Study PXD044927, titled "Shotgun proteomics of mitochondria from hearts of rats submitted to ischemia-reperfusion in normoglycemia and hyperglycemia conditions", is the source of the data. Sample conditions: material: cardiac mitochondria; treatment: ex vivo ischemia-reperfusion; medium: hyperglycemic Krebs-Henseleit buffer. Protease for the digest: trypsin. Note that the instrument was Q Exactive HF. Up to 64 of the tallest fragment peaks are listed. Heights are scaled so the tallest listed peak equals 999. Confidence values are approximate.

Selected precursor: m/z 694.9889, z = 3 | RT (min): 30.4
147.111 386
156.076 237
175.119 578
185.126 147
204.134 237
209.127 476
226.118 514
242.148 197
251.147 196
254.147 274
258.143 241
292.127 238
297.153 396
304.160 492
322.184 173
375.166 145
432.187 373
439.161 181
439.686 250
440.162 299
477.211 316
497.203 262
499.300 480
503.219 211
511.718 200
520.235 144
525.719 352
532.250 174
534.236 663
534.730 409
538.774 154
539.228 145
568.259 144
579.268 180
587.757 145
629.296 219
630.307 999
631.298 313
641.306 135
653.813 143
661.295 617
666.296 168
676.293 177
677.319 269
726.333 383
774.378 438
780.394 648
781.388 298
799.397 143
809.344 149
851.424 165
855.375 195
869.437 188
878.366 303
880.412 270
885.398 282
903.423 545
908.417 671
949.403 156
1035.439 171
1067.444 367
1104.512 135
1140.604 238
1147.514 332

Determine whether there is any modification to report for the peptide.
Yes, record N-ethylmaleimide on C17.

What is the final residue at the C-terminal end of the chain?
K, lysine.

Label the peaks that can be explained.
147.111 (y1+) | 204.134 (y2+) | 258.143 (b3+) | 432.187 (y3+) | 477.211 (b9++) | 503.219 (y4+) | 525.719 (b10-NH3++) | 532.250 (b5+) | 534.236 (b10++) | 661.295 (y6+) | 677.319 (b6-H2O+) | 774.378 (y7+) | 885.398 (y8-H2O+) | 903.423 (y8+) | 1067.444 (b10+)

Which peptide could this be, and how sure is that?
1. TGVHHYSGNNIELGTAC(+125.05)GK (prob. 90%)

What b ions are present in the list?
b3, b5, b9 and b10.